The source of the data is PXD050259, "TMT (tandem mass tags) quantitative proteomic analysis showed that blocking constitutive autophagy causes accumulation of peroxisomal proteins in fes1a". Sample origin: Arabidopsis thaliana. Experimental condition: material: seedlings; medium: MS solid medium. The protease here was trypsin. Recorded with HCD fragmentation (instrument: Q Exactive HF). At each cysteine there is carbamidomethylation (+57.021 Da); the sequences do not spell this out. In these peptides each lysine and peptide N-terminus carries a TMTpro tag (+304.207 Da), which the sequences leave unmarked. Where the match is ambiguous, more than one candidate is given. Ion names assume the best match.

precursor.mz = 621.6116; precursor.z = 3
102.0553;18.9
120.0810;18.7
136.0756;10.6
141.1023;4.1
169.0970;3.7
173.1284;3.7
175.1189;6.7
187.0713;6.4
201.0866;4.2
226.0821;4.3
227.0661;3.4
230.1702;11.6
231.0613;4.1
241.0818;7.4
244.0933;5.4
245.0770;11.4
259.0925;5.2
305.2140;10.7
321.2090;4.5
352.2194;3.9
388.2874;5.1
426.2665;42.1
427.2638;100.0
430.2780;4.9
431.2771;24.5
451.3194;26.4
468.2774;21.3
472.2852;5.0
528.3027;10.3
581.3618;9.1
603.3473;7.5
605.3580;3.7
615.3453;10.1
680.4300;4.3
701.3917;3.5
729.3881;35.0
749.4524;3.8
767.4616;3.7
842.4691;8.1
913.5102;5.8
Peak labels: b1 468.28; b2 615.35; b3 729.39; b4 842.47; b5 913.51; y2-H2O 245.08; a3 701.39; immonium E 102.06; immonium F 120.08; immonium Y 136.08; whole tag 305.21
Rank 1: YFNIAENEGEEED
Match confidence: probable, 90%
Next best: none found
Modifications: only the fixed ones; Precursor mass error: -2.6 ppm; Share of listed intensity explained: 32%; Bonds covered: 5 of 12; Observed mass: 1861.813 Da